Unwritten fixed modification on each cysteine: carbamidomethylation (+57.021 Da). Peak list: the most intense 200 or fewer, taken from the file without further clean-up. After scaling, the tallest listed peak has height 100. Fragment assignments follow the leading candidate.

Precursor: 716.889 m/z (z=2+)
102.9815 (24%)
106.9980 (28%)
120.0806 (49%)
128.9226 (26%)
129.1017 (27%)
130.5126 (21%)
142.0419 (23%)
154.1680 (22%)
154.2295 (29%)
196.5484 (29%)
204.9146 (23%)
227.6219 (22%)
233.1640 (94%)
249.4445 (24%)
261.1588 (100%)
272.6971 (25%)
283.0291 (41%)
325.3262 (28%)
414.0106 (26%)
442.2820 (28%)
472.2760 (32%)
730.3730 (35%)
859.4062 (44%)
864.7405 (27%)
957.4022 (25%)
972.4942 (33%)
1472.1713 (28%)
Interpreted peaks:
y(4): 472.2760
y(7): 730.3730
y(8): 859.4062
y(9): 972.4942
b(2): 261.1588
y(1)-18: 129.1017
a(2): 233.1640
immonium F: 120.0806
First choice: LFLSIEGSNPVEK (confidence 90%)
Modified residues: none
Matched intensity: 45%
Bond coverage: 5 of 12
From protein: Fibronectin (FN1, A0A671XN03)
Position in protein: 1005-1017
Protein's organism: Sparus aurata
Observed mass: 1431.763 Da

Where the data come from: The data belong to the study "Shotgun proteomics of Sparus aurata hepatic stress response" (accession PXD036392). The origin of the sample is Sparus aurata. Recorded for this sample: material: liver; trial: net handling; time: 45 days. The enzyme used for digestion was trypsin. Mass spectrometer used: Q Exactive.